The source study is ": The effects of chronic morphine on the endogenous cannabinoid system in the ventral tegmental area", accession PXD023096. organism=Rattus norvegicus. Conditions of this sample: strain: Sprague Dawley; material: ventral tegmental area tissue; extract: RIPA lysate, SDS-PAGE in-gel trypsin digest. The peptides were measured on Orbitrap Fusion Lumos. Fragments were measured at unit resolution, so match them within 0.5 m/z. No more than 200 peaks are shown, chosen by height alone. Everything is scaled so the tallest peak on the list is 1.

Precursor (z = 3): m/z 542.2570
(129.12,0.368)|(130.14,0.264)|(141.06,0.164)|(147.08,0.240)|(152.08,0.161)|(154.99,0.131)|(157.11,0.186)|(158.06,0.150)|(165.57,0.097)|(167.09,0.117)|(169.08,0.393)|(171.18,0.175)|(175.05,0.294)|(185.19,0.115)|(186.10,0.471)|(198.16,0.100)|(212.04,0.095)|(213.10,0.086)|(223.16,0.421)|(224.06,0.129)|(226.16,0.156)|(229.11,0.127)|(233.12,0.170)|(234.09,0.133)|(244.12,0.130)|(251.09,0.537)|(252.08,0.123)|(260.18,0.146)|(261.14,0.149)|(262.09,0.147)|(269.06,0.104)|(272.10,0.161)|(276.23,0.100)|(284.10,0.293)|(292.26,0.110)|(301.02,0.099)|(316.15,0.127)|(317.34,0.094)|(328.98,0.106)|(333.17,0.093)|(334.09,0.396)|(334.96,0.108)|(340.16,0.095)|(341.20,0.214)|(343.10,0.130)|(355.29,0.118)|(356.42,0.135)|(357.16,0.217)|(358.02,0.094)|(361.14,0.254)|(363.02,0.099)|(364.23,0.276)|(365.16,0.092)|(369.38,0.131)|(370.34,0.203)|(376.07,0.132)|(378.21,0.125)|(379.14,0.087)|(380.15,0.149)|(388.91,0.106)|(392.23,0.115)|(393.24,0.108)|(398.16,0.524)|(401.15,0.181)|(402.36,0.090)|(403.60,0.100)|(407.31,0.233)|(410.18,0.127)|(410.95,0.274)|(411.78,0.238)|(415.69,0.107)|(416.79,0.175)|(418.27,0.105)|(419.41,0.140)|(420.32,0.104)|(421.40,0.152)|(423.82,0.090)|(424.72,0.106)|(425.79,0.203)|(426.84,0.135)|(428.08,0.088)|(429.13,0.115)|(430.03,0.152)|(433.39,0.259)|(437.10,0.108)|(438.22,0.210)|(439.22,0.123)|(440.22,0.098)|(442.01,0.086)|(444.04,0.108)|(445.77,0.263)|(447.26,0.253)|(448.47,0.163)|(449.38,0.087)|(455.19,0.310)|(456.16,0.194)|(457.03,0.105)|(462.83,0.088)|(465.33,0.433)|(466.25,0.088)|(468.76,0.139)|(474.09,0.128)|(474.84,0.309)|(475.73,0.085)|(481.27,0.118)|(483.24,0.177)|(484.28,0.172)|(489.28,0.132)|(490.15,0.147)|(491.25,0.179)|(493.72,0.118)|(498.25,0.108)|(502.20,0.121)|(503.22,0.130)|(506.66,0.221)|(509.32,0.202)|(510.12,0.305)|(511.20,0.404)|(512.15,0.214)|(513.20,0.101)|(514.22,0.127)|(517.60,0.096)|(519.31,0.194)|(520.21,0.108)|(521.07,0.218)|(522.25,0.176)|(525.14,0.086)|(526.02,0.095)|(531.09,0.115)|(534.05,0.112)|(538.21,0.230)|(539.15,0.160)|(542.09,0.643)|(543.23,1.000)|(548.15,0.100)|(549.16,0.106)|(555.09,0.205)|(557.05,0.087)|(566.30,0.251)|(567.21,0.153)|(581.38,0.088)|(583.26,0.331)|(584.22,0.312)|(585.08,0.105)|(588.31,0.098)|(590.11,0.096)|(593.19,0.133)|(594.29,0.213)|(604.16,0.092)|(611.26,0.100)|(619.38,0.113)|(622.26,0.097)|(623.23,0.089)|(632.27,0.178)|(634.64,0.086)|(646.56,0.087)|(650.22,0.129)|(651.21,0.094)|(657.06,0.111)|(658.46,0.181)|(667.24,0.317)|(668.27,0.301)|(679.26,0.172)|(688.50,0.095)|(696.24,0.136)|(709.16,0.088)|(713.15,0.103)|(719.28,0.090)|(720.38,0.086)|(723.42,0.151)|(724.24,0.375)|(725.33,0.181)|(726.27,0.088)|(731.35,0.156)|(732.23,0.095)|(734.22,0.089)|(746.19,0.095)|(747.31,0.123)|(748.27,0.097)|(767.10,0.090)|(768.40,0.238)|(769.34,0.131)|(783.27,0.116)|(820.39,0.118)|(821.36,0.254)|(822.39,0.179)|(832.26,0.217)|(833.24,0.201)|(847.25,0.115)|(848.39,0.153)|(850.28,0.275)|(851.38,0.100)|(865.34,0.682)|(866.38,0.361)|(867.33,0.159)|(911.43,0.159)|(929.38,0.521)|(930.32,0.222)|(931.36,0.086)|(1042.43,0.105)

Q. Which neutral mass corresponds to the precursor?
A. Taking the proton mass 1.00728 off the m/z and then multiplying by 3 gives 1623.749 Da.

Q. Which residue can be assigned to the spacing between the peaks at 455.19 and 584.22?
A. Gap of 129.03 observed, consistent with residue mass 129.04 for glutamate (E).

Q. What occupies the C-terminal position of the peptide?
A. Lysine (K)

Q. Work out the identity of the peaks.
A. 147.08: y1, 186.10: b2, 284.10: y2, 333.17: b3, 341.20: y3, 416.79: y7 2+, 455.19: y4, 465.33: y8 2+, 583.26: b5, 584.22: y5, 585.08: y5 13C, 696.24: b6, 832.26: y7, 929.38: y8, 930.32: y8 13C, 1042.43: y9

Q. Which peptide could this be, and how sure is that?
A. GQM(ox)LHIPTM(ox)ENGHK - very high, 99%

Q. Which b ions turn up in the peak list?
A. b2, b3, b5 and b6.

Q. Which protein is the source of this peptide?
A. Branched-chain-amino-acid aminotransferase, cytosolic (Bcat1, P54690), residues 372 to 385.